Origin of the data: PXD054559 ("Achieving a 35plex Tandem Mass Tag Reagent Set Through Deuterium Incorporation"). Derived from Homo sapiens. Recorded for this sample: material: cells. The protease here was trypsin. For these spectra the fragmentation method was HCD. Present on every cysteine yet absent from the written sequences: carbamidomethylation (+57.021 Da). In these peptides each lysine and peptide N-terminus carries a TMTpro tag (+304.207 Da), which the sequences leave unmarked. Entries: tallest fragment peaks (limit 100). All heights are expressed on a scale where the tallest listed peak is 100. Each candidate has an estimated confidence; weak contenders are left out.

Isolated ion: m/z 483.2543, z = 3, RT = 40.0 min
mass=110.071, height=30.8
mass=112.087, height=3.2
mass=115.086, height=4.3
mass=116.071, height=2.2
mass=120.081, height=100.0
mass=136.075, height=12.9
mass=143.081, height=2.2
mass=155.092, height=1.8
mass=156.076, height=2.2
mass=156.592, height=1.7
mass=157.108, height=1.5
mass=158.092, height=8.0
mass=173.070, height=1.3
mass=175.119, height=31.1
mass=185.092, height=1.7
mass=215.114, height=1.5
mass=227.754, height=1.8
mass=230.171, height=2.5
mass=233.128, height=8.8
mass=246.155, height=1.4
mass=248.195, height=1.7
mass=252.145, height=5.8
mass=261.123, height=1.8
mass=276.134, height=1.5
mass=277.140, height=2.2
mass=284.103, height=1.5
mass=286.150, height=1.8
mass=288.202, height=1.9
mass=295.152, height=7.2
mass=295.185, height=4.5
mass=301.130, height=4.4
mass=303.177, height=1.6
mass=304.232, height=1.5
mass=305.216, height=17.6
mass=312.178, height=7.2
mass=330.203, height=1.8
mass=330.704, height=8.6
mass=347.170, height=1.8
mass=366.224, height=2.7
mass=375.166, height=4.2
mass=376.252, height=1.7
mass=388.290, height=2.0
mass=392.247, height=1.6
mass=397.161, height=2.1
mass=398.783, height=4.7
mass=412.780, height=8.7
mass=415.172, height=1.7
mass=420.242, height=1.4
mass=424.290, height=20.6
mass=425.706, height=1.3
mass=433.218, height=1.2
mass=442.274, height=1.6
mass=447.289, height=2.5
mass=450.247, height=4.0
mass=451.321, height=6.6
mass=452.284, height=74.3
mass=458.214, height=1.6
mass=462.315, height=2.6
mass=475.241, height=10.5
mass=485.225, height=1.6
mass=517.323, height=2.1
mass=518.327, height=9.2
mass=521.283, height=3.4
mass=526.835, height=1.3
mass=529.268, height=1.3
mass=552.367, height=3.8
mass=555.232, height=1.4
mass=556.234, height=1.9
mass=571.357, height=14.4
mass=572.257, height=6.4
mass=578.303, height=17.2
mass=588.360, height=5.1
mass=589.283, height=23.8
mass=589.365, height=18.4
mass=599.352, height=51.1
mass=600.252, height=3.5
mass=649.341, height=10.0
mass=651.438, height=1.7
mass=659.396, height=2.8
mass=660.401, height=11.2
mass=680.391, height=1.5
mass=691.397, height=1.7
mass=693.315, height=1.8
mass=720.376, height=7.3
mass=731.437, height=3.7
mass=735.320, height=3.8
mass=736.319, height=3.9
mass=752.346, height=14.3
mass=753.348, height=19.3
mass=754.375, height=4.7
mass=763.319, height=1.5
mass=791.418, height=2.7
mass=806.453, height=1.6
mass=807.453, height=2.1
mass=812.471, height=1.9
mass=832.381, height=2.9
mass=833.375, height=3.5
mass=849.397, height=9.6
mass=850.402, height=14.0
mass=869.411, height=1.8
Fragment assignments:
175.119 y1 +R
312.178 y2 +H
156.592 y2^2+
475.241 y3 +Y
589.283 y4 +N
752.346 y5 +Y
849.397 y6 +P
452.284 b1 +F
599.352 b2 +F
157.108 y1-18
158.092 y1-17
458.214 y3-17
572.257 y4-17
735.320 y5-17
424.290 a1
571.357 a2
233.128 PY-28 internal
261.123 PY internal
301.130 YH internal
375.166 PYN internal
415.172 NYH internal
110.071 imm H
112.087 imm R-17
120.081 imm F
136.075 imm Y
305.216 tag ion
Top candidate: FFPYNYHR
Confidence in the match: near certain
Chemical formula: C65[13C]7H95N15[15N]2O15
Cleavages seen: 7 of 7
Protein match: PDZ domain-containing protein 11 (PDZD11, Q5EBL8)
Residues: 126-133
Taxon: Homo sapiens
Order not shown by the fragments: none